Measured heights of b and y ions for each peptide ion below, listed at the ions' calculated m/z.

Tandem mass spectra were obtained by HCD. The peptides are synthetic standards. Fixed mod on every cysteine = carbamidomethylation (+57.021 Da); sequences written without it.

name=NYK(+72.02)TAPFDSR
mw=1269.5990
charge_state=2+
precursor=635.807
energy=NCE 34
(262.151,999) <y2>
(793.384,725) <y7>
(621.299,592) <y5>
(692.336,377) <y6>
(478.230,315) <b3>
(993.500,242) <y8>
(175.119,169) <y1>
(278.114,72) <b2>
(579.277,34) <b4>

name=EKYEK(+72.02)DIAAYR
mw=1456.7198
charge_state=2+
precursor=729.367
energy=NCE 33
(1200.589,999) <y9>
(1037.526,590) <y8>
(908.484,502) <y7>
(708.367,440) <y6>
(593.341,348) <y5>
(480.257,270) <y4>
(175.119,236) <y1>
(421.208,201) <b3>
(409.219,139) <y3>
(664.846,131) <y10++>
(258.145,100) <b2>
(338.182,84) <y2>
(550.251,33) <b4>
(865.394,29) <b6>
(600.798,20) <y9++>
(750.367,19) <b5>
(454.745,15) <y7++>
(978.478,11) <b7>
(1049.515,8) <b8>
(1120.552,8) <b9>
(519.267,7) <y8++>
(1328.684,7) <y10>
(1283.615,5) <b10>

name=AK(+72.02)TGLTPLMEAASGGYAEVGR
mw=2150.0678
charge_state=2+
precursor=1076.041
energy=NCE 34
(1507.721,999) <y15>
(272.160,213) <b2>
(1608.769,200) <y16>
(1037.501,193) <y11>
(1166.544,180) <y12>
(1297.584,164) <y13>
(895.427,163) <y9>
(373.208,155) <b3>
(966.464,135) <y10>
(175.119,79) <y1>
(808.395,73) <y8>
(331.209,61) <y3>
(1778.874,51) <y18>
(1879.922,48) <y19>
(644.361,45) <b6>
(430.230,43) <b4>
(1410.668,37) <y14>
(543.314,37) <b5>
(232.140,34) <y2>
(751.373,33) <y7>
(1721.853,27) <y17>
(741.414,23) <b7>
(531.289,20) <y5>
(754.364,19) <y15++>
(460.251,15) <y4>

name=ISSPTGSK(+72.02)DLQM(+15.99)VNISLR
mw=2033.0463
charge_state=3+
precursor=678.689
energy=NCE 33
(201.123,999) <b2>
(175.119,876) <y1>
(602.362,680) <y5>
(701.430,508) <y6>
(375.235,433) <y3>
(848.466,372) <y7>
(976.524,334) <y8>
(488.319,250) <y4>
(630.309,211) <b7>
(288.203,108) <y2>
(830.417,86) <b15++>
(830.425,86) <b8>

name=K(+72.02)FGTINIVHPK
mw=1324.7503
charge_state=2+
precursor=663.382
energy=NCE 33
(978.573,999) <y9>
(244.166,618) <y2>
(147.113,480) <y1>
(381.224,470) <y3>
(1125.641,369) <y10>
(348.192,259) <b2>
(405.213,257) <b3>
(707.420,250) <y6>
(820.504,158) <y7>
(506.261,151) <b4>
(480.293,141) <y4>
(921.552,130) <y8>

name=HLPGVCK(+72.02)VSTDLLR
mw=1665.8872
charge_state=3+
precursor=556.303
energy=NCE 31
(704.394,999) <y6>
(175.119,366) <y1>
(251.150,359) <b2>
(803.462,351) <y7>
(504.293,225) <b5>
(617.362,221) <y5>
(401.287,132) <y3>
(516.314,117) <y4>
(288.203,84) <y2>
(1003.578,76) <y8>
(405.224,69) <b4>
(525.774,27) <b9++>
(332.665,19) <b6++>
(664.324,8) <b6>
(258.661,6) <y4++>
(203.116,6) <b4++>

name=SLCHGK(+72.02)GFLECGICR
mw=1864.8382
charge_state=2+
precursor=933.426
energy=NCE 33
(175.119,999) <y1>
(812.372,619) <b7>
(555.234,457) <b5>
(201.123,210) <b2>
(505.255,84) <y4>

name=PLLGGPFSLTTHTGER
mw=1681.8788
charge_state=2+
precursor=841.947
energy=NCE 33
(1359.665,999) <y13>
(211.144,823) <b2>
(1245.622,582) <y11>
(1472.749,451) <y14>
(801.385,409) <y7>
(1001.501,396) <y9>
(1302.644,385) <y12>
(914.469,270) <y8>
(736.878,267) <y14++>
(700.337,177) <y6>
(680.336,168) <y13++>
(623.315,158) <y11++>
(599.290,142) <y5>
(324.228,141) <b3>
(462.231,136) <y4>
(1148.569,131) <y10>
(651.826,129) <y12++>
(175.119,111) <y1>
(361.183,85) <y3>
(793.420,72) <y15++>
(381.250,72) <b4>
(1585.833,54) <y15>
(438.271,48) <b5>
(501.254,42) <y9++>
(1322.710,25) <b13>
(769.424,21) <b8>
(682.392,18) <b7>
(1508.774,18) <b15>
(1221.663,17) <b12>
(535.324,17) <b6>
(304.162,13) <y2>
(574.788,10) <y10++>

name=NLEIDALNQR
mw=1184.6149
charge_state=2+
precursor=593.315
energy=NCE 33
(958.495,999) <y8>
(829.453,795) <y7>
(716.369,790) <y6>
(601.342,585) <y5>
(228.134,540) <b2>
(357.177,385) <b3>
(417.220,155) <y3>
(175.119,153) <y1>
(530.305,116) <y4>
(303.178,37) <y2>
(1071.579,20) <y9>
(656.325,14) <b6>
(415.230,12) <y7++>

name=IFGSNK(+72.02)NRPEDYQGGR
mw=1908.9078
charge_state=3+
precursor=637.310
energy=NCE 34
(825.385,999) <y14++>
(898.919,496) <y15++>
(580.284,219) <y5>
(175.119,113) <y1>
(921.406,108) <y8>
(796.874,103) <y13++>
(753.358,73) <y12++>
(596.279,68) <y10++>
(696.337,53) <y11++>
(261.160,47) <b2>
(695.311,33) <y6>
(289.162,21) <y3>
(539.257,18) <y9++>
(417.211,18) <b7++>
(417.220,18) <y4>
(318.181,12) <b3>
(232.140,11) <y2>
(824.353,6) <y7>

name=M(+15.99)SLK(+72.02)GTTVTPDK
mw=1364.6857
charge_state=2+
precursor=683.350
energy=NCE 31
(359.193,999) <y3>
(147.113,674) <y1>
(818.425,627) <y8>
(460.240,538) <y4>
(235.075,496) <b2>
(348.159,476) <b3>
(262.140,406) <y2>
(1018.542,367) <y9>
(548.275,146) <b4>
(660.356,110) <y6>
(404.199,102) <b7++>
(1131.626,78) <y10>
(761.404,76) <y7>
(559.309,53) <y5>
(706.344,37) <b6>
(509.774,32) <y9++>
(1218.658,30) <y11>
(807.392,25) <b7>
(504.258,22) <b9++>
(1007.508,14) <b9>

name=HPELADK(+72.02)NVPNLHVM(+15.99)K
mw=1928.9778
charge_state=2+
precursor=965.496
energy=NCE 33
(235.119,999) <b2>
(854.455,456) <y7>
(1076.537,332) <b9>
(294.148,303) <y2>
(1382.710,233) <y11>
(530.276,228) <y4>
(1400.717,171) <b12>
(393.217,147) <y3>
(769.392,145) <b13++>
(977.469,128) <b8>
(896.967,116) <y15++>
(663.310,100) <b6>
(364.162,89) <b3>
(700.862,73) <b12++>
(892.443,72) <b15++>
(147.113,71) <y1>
(1067.567,70) <y9>
(1537.776,61) <b13>
(818.926,60) <b14++>
(1267.683,60) <y10>
(477.246,58) <b4>
(1695.873,57) <y14>
(548.283,57) <b5>
(1453.747,54) <y12>
(863.426,53) <b7>
(953.524,52) <y8>
(1287.633,51) <b11>
(1566.831,46) <y13>
(691.858,33) <y11++>

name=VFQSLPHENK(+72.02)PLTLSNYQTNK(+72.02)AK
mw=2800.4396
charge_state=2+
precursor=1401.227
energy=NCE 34
(1549.822,999) <y13>
(1252.632,658) <b10>
(1114.071,619) <y18++>
(1125.553,573) <y9>
(633.357,556) <y5>
(418.266,511) <y3>
(532.309,486) <y4>
(1052.516,410) <b9>
(462.235,408) <b4>
(761.415,371) <y6>
(1339.685,361) <y11>
(1238.638,323) <y10>
(1038.521,308) <y8>
(924.479,306) <y7>
(375.203,272) <b3>
(938.473,269) <b8>
(247.144,198) <b2>
(1065.545,196) <y17++>
(1749.938,186) <y14>
(1863.981,161) <y15>
(809.430,161) <b7>
(1170.613,150) <y19++>
(1993.024,136) <y16>

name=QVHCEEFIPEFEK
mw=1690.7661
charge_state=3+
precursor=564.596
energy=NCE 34
(649.319,999) <y5>
(930.377,306) <b7>
(783.309,300) <b6>
(147.113,291) <y1>
(423.224,278) <y3>
(325.163,255) <y5++>
(552.266,116) <y4>
(276.155,103) <y2>
(365.193,86) <b3>
(762.403,63) <y6>
(909.472,42) <y7>
(654.266,42) <b5>
(228.134,37) <b2>
(522.234,25) <b8++>
(392.158,18) <b6++>